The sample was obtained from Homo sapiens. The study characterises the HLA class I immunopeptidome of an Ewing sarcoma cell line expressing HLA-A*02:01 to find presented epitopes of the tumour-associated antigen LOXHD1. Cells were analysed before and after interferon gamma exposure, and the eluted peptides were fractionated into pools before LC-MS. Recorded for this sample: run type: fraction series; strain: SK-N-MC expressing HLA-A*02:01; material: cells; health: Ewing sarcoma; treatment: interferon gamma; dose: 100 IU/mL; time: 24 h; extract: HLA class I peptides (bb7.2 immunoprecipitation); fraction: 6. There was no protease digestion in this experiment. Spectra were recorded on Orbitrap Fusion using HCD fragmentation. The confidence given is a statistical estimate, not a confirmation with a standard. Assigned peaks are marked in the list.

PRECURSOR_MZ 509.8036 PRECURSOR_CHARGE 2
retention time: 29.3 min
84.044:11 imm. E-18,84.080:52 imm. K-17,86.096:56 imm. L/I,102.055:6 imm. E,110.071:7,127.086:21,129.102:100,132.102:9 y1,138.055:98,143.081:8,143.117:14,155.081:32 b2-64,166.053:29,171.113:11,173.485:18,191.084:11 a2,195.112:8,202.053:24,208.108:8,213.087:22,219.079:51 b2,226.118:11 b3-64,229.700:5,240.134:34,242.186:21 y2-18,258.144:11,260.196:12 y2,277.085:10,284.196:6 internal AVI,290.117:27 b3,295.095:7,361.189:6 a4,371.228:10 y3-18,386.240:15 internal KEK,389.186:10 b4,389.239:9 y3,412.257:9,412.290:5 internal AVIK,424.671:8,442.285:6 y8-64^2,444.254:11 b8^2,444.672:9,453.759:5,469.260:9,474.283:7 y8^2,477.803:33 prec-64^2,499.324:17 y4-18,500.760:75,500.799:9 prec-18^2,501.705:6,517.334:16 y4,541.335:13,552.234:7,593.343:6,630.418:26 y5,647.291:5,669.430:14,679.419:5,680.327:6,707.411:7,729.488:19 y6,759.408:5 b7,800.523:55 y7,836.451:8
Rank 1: AM[Oxidation]AVIKEKI
P(correct): 0.99
Other candidates: none
Chemical formula: C45H83N11O13S
Precursor error: +3.3 ppm
Matched intensity: 47%
Bonds covered: 8 of 8
Organism: Homo sapiens
Order not fixed by the main ion series: none